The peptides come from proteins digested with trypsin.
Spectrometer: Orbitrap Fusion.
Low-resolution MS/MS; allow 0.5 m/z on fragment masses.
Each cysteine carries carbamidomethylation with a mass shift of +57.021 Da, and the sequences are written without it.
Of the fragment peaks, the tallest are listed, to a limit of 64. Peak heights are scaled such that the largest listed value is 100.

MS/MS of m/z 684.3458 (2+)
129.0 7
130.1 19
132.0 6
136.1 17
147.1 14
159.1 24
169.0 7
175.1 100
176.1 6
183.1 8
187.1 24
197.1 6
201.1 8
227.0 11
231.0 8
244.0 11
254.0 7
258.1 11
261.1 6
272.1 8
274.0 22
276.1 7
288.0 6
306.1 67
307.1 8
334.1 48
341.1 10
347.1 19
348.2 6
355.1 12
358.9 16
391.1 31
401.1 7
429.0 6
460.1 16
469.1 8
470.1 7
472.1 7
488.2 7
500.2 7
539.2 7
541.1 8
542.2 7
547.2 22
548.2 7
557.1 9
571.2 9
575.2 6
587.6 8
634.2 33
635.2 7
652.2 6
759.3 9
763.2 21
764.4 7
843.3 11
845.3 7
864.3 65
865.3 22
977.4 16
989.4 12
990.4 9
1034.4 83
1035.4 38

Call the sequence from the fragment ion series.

The 2+ precursor ion, m/z 684.3458, has neutral mass 1366.677 Da.

Stepping through the y ions from the C-terminus, beginning from water plus a proton (19.018):
y1 147.1: +128.1 = K/Q
y2 276.1: +129.0 = E
y3 347.1: +71.0 = A
y4 460.1: +113.0 = L/I
y5 547.2: +87.1 = S
y6 634.2: +87.0 = S
y7 763.2: +129.0 = E
y8 864.3: +101.1 = T
y9 977.4: +113.1 = L/I
y10 1034.4: +57.0 = G
How far from the last y ion to MH+? 333.3 = tentatively F + W, or M(+15.99) + W, order unknown

b ions: N-terminus first, starting mass one proton (1.007):
b2 334.1: +333.1 = tentatively F + W, or M(+15.99) + W, order unknown
b3 391.1: +57.0 = G

Sequence with mass gaps: [gap 333.1]GLTESSLAE(K/Q). L = Leu or Ile.

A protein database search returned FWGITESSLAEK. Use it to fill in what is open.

- FW: calculated 333.148, observed 333.1
Whole peptide: calculated 1366.677 Da, measured 1366.677.

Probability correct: 99%
Fragment annotation:
- y1-H2O, 129.0
- y1, 147.1
- imm(W), 159.1
- y2-H2O, 258.1
- y2, 276.1
- a2, 306.1
- b2, 334.1
- y3, 347.1
- b3, 391.1
- y4, 460.1
- y5, 547.2
- y5+i, 548.2
- y6, 634.2
- y6+i, 635.2
- y7, 763.2
- y7+i, 764.4
- y8, 864.3
- y8+i, 865.3
- y9, 977.4
- y10, 1034.4
- y10+i, 1035.4